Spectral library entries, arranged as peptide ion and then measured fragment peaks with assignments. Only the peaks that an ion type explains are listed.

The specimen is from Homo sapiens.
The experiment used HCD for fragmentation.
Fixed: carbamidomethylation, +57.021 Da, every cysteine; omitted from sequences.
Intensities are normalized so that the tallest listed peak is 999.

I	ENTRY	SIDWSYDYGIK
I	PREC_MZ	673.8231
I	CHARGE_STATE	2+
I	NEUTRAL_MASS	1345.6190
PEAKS
(129.103,35) y1-H2O
(130.087,24) y1-NH3
(136.077,29) imm(Y)
(147.114,54) y1
(159.093,142) imm(W)
(173.130,999) a2
(201.125,221) b2
(229.120,23) ID internal
(251.104,17) SY internal
(256.110,14) WS-H2O internal
(260.199,21) y2
(274.121,130) WS internal
(302.116,67) DW internal
(316.153,168) b3
(317.221,90) y3
(336.121,26) DYG internal
(366.132,30) SYD internal
(371.137,16) DWS-H2O internal
(389.149,18) DWS internal
(449.206,13) DYGI internal
(474.238,19) a4
(480.286,234) y4
(499.184,13) YDYG internal
(502.234,17) b4
(507.737,13) y8-NH3^2+
(552.215,13) DWSY internal
(595.314,92) y5
(758.378,149) y6
(827.407,14) y7-H2O
(845.411,428) y7
(1013.487,11) y8-H2O
(1031.492,214) y8
(1128.508,34) y9-H2O
(1146.521,485) y9
//
Reliability: secure

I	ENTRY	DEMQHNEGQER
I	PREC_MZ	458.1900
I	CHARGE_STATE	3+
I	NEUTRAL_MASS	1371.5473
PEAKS
(110.072,317) imm(H)
(175.119,317) y1
(217.082,999) a2
(245.076,583) b2
(252.108,93) HN internal
(260.106,107) MQ internal
(304.162,153) y2
(426.686,129) y7-NH3^2+
(432.222,116) y3
(435.196,411) y7^2+
(489.242,925) y4
(564.744,297) y9^2+
(618.280,383) y5
(732.327,675) y6
(869.387,389) y7
//
Reliability: secure